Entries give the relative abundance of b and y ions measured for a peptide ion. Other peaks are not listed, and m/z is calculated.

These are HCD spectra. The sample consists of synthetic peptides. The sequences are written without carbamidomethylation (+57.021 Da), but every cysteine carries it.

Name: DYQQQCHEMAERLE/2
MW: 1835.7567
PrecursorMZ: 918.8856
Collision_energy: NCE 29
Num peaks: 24
148.0604 13 y1
279.0975 36 b2
407.1561 47 b3
417.2456 51 y3
535.2147 27 b4
546.2882 35 y4
587.7526 9 y9++
617.3253 61 y5
663.2733 14 b5
715.8112 32 y11++
748.3658 72 y6
779.8405 56 y12++
788.8170 61 b12++
845.3590 58 b13++
861.3721 72 y13++
877.4084 75 y7
960.3629 25 b7
1014.4673 88 y8
1089.4054 30 b8
1174.4979 100 y9
1220.4459 14 b9
1291.4830 11 b10
1302.5565 52 y10
1430.6151 12 y11

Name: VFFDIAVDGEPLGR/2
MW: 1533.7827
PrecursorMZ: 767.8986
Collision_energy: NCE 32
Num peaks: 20
175.1190 6 y1
232.1404 7 y2
247.1441 65 b2
394.2125 7 b3
442.2773 48 y4
509.2395 39 b4
513.7825 1 y10++
571.3198 5 y5
622.3235 7 b5
628.3413 60 y6
693.3607 11 b6
743.3682 66 y7
792.4291 2 b7
842.4366 60 y8
913.4738 100 y9
1026.5579 21 y10
1141.5848 25 y11
1190.5729 2 b11
1288.6532 25 y12
1435.7216 2 y13

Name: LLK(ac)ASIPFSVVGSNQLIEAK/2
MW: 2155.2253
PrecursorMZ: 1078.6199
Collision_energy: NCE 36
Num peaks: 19
147.1128 7 y1
218.1499 12 y2
227.1754 20 b2
347.1925 12 y3
397.2809 100 b3
460.2766 16 y4
468.3181 17 b4
555.3501 10 b5
573.3607 11 y5
701.4192 7 y6
815.4622 9 y7
902.4942 9 y8
959.5156 31 y9
1058.5841 18 y10
1157.6525 4 y11
1244.6844 6 y12
1391.7529 2 y13
1488.8057 33 y14
1759.9589 1 y17

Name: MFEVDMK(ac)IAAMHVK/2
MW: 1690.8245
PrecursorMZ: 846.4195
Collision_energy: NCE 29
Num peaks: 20
147.1128 12 y1
246.1812 8 y2
279.1162 61 b2
383.2401 32 y3
408.1588 91 b3
507.2272 10 b4
514.2806 27 y4
585.3177 36 y5
593.3096 5 y10++
622.2542 8 b5
656.3549 56 y6
707.3651 9 y12++
769.4389 59 y7
780.8993 7 y13++
923.4001 7 b7
939.5444 55 y8
1070.5850 39 y9
1185.6118 100 y10
1284.6803 50 y11
1413.7229 25 y12

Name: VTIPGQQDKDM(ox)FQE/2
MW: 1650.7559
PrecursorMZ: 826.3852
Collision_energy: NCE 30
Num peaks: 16
148.0604 3 y1
201.1234 16 b2
276.1190 8 y2
423.1874 4 y3
570.2228 2 y4
592.7480 1 y9++
669.7852 100 y11++
726.3272 14 y12++
752.8586 1 b13++
813.3447 6 y6
928.3717 5 y7
1056.4303 4 y8
1229.5830 2 b11
1241.5103 6 y10
1338.5631 32 y11
1376.6515 2 b12

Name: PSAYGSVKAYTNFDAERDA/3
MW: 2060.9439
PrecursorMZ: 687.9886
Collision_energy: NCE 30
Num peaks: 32
185.0921 58 b2
256.1292 49 b3
361.1830 15 y3
412.1827 4 y7++
419.1925 14 b4
431.2269 11 b9++
490.2256 15 y4
512.7585 6 b10++
561.2627 52 y5
563.2460 7 b6
620.3038 6 b12++
662.3144 10 b7
676.2897 63 y6
693.8381 2 b13++
700.8257 25 y12++
750.3599 8 y13++
751.3515 10 b14++
790.4094 5 b8
793.8759 12 y14++
822.3867 62 y15++
823.3581 70 y7
861.4465 9 b9
903.9183 59 y16++
937.4010 36 y8
939.4368 87 y17++
982.9529 100 y18++
1024.5098 5 b10
1038.4487 47 y9
1125.5575 3 b11
1201.5120 35 y10
1272.5491 44 y11
1400.6440 13 y12

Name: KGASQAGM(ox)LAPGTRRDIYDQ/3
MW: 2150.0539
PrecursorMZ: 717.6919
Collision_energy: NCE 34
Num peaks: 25
147.0764 100 y1
186.1237 23 b2
257.1608 28 b3
262.1034 26 y2
300.6586 8 b7++
344.1928 15 b4
374.1763 18 b8++
425.1667 8 y3
472.2514 8 b5
483.2436 8 y7++
543.2885 8 b6
600.3100 18 b7
610.8046 33 y10++
646.3231 13 y11++
702.8651 21 y12++
747.3454 15 b8
776.3828 13 y13++
804.8936 23 y14++
840.4121 44 y15++
904.4414 21 y16++
947.9575 36 y17++
983.4760 21 y18++
1002.9996 13 b19++
1011.9867 77 y19++
1220.6018 8 y10

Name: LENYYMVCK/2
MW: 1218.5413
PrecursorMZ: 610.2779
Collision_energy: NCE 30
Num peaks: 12
147.1128 15 y1
243.1339 71 b2
307.1435 66 y2
357.1768 28 b3
406.2119 35 y3
432.1931 2 y6++
520.2402 6 b4
537.2524 43 y4
700.3157 64 y5
863.3790 37 y6
977.4219 100 y7
1106.4645 32 y8

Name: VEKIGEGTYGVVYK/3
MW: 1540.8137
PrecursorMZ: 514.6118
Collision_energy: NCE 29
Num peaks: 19
147.1128 35 y1
229.1183 30 b2
310.1761 51 y2
364.7025 18 y6++
409.2445 30 y3
508.3130 14 y4
565.3344 100 y5
656.3614 8 b6
657.3586 68 y12++
713.3828 30 b7
721.8799 68 y13++
728.3978 64 y6
814.4305 14 b8
829.4454 8 y7
886.4669 20 y8
1034.5153 6 b10
1072.5310 29 y10
1133.5837 6 b11
1185.6150 23 y11

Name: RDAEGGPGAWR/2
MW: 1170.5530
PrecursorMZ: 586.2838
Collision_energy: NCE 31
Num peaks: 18
175.1190 96 y1
272.1353 39 b2
343.1725 4 b3
361.1983 3 y2
370.6697 12 b8++
406.1883 3 b9++
415.2012 3 y8++
472.2150 44 b4
499.2279 8 b10++
529.2365 10 b5
643.3311 10 y6
700.3525 69 y7
740.3322 26 b8
811.3693 100 b9
829.3951 17 y8
900.4323 65 y9
997.4486 59 b10
1015.4592 58 y10